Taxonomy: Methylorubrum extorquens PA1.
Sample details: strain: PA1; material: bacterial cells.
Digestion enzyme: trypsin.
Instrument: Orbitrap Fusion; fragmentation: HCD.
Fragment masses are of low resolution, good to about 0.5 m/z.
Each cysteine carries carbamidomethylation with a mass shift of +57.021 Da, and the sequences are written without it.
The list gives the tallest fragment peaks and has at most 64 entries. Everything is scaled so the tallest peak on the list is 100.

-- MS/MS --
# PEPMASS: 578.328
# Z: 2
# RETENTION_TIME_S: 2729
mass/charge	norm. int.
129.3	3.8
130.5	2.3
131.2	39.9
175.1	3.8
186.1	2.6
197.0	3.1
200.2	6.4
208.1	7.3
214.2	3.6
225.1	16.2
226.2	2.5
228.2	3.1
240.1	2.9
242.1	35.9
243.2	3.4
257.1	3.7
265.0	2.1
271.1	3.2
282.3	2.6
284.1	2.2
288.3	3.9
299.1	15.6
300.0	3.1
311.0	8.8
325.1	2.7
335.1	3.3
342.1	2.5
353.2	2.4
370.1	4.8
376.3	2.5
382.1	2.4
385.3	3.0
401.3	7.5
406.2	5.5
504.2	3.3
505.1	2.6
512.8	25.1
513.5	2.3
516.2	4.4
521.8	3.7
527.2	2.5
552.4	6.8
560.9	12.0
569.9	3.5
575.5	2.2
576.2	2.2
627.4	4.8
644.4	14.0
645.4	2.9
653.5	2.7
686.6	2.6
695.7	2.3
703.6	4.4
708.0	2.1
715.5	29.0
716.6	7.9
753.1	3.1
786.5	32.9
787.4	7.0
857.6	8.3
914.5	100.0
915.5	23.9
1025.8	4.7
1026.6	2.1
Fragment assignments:
mz,ion
175.1,y1
288.3,y2
401.3,y3
516.2,y4
644.4,y5
715.5,y6
786.5,y7
857.6,y8
914.5,y9
242.1,b2
299.1,b3
370.1,b4
627.4,y5-NH3
512.8,y10-H2O^2
225.1,b2-NH3
353.2,b4-NH3
214.2,a2
645.4,y5 13C
716.6,y6 13C
787.4,y7 13C
915.5,y9 13C
Proposed peptide: LQGAAAQDLLR
Conf.: 99%
Formula: C49H86N16O16
Calculated mass: 1154.6408 Da
Cleavages seen: 9 of 10
Protein: ATP synthase subunit b 1 (atpF1, A9VYW7)
Location: 140-150
Taxon: Methylorubrum extorquens
Neutral mass: 1154.641 Da